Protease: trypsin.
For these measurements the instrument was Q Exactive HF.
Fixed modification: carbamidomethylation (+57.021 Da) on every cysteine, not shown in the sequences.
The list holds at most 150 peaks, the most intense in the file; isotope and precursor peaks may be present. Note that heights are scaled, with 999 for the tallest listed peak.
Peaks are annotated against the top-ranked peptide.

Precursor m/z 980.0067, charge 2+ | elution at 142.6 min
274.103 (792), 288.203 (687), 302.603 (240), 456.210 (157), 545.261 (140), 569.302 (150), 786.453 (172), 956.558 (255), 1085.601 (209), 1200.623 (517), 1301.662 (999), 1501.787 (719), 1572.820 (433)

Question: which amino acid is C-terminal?
Arginine, R.

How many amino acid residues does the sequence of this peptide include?
The peptide is 19 residues long.

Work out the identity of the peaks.
  288.203 y2
  786.453 y7
  956.558 y9
  1085.601 y10
  1200.623 y11
  1301.662 y12
  1501.787 y14
  1572.820 y15
  274.103 b3
  545.261 b6

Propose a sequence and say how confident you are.
SDALASLTDEGLQALADLR - 99%